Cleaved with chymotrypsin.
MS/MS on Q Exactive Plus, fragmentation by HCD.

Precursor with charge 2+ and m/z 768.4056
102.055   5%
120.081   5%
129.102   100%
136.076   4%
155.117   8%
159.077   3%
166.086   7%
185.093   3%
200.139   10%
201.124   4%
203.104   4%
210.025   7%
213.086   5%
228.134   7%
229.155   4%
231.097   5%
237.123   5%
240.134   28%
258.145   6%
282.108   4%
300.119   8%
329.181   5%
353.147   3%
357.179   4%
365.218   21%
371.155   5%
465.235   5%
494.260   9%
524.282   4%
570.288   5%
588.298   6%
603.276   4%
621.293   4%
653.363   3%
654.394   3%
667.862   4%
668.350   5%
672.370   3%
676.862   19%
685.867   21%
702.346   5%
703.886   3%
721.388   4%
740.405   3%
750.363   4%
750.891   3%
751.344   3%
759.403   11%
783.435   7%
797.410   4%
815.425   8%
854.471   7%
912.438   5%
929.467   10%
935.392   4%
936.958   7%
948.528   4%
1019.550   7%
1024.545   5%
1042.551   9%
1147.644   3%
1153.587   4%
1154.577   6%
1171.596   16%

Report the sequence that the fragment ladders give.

Precursor record: m/z 768.4056 | charge 2+ | neutral mass 1534.797 Da.

y series | from C-terminus | start H2O + H+ (19.018):
y1 166.086: +147.068 = F
y2 237.123: +71.037 = A
y3 365.218: +128.095 = K
y4 494.260: +129.042 = E
y6 721.388: +227.128 = a gap that fits A + R, or L/I + N, or Q + V (order open)
y? 1019.550: +298.162 = a gap that this step does not resolve
y? 1147.644: +128.094 = K
The whole peptide (MH+) lies 388.16 above the last y ion, matching a gap that this step does not resolve

Beginning at a proton (1.007), read the b ions from the N-terminus:
b2 231.097: +230.090 = a gap that fits E + T, or M + V (order open)
b? 588.298: +357.201 = a gap that this step does not resolve
b? 702.346: +114.048 = N
b? 815.425: +113.079 = L/I
b? 929.467: +114.042 = N
b? 1042.551: +113.084 = L/I
b? 1171.596: +129.045 = E
Spacing between the final b ion and MH+ minus water: 346.20 = a gap that this step does not resolve

Across the two ladders, b 231.097 to the complement of y 1147.644: 158.07 = a gap that fits A + S, or G + T (order open)
Across the two ladders, b 588.298 to the complement of y 1019.550: 71.04 = A

Sequence with mass gaps: [gap 230.090][gap 158.07]KANLNLEKAF. Read L as L or I.

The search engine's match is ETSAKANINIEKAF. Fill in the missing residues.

ET accounts for the 230.090 gap (calc. 230.090).
SA accounts for the 158.07 gap (calc. 158.069).
Calculated mass 1534.799 Da; observed 1534.797 Da.

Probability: 99%
Marked peaks:
102.055	a1
120.081	immonium F
159.077	internal SA
166.086	y1
200.139	internal AK
203.104	a2
213.086	b2-H2O
228.134	internal NI
231.097	b2
237.123	y2
240.134	internal EK-H2O
258.145	internal EK
300.119	b3-H2O
329.181	internal EKA
357.179	internal NIE
365.218	y3
371.155	b4-H2O
465.235	b9²⁺
494.260	y4
570.288	b6-H2O
588.298	b6
653.363	y12²⁺
676.862	b13-H2O²⁺
685.867	b13²⁺
702.346	b7
703.886	y13²⁺
721.388	y6
759.403	p-H2O²⁺
797.410	b8-H2O
815.425	b8
912.438	b9-NH3
929.467	b9
1019.550	y9
1024.545	b10-H2O
1042.551	b10
1147.644	y10
1153.587	b11-H2O
1154.577	b11-NH3
1171.596	b11